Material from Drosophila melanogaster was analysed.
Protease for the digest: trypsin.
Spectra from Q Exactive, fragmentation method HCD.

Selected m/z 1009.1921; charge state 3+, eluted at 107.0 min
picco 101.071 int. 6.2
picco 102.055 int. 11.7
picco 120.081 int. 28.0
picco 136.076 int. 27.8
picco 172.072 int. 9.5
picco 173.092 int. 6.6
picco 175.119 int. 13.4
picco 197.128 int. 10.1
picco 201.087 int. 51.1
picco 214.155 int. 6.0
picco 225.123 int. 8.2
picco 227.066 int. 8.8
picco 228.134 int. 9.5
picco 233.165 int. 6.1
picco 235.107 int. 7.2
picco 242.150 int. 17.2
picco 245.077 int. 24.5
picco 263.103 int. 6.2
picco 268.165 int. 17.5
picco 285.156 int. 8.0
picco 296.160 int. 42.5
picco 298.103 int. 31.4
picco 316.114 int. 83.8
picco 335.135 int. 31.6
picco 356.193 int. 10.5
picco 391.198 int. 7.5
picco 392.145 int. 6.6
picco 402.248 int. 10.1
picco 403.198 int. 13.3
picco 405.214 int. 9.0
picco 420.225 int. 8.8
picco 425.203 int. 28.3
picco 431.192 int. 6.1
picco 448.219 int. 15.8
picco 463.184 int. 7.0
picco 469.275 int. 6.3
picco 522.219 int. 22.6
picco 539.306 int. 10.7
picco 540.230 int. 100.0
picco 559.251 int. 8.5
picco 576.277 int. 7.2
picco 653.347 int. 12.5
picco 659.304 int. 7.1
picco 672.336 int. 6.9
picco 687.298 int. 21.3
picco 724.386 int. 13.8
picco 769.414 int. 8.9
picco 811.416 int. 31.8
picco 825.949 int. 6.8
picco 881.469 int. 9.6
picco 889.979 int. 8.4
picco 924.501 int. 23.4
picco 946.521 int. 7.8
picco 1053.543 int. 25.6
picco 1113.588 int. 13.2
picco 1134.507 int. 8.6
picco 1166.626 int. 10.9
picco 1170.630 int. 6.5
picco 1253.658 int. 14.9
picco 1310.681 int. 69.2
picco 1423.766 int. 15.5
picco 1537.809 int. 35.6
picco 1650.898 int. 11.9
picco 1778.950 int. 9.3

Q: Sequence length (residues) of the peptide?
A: 27 amino acid residues.

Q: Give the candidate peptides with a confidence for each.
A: [Gln->pyro-Glu]-QLAEDFLGNYIQINIGSLELSANHNIR (confidence 90%)

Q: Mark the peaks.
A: 101.071 = Imm-Q; 102.055 = Imm-E; 120.081 = Imm-F; 136.076 = Imm-Y; 172.072 = internal GN; 173.092 = internal AE-CO; 175.119 = y1; 197.128 = a2; 201.087 = internal AE; 214.155 = internal IQ-CO; 225.123 = b2; 227.066 = internal ED-H2O; 228.134 = internal IN; 235.107 = internal DF-CO; 242.150 = internal IQ; 245.077 = internal ED; 263.103 = internal DF; 268.165 = a3; 285.156 = internal LGN; 296.160 = b3; 298.103 = internal AED-H2O; 316.114 = internal AED; 335.135 = internal GNY; 356.193 = internal QIN; 391.198 = internal NYI; 392.145 = internal EDF; 402.248 = y3; 405.214 = internal YIQ; 425.203 = b4; 448.219 = internal LGNY; 463.184 = internal AEDF; 469.275 = internal IQIN; 522.219 = b5-H2O; 539.306 = y4; 540.230 = b5; 653.347 = y5; 659.304 = a6; 687.298 = b6; 724.386 = y6; 769.414 = y14^2+; 811.416 = y7; 825.949 = y15^2+; 881.469 = y16-NH3^2+; 889.979 = y16^2+; 924.501 = y8; 946.521 = y17^2+; 1053.543 = y9; 1113.588 = y20^2+; 1134.507 = b10; 1166.626 = y10; 1253.658 = y11; 1310.681 = y12; 1423.766 = y13; 1537.809 = y14; 1650.898 = y15; 1778.950 = y16

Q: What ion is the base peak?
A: The ion observed at m/z 540.230 is b5. It represents the first 5 residues (QLAED), charge 1+.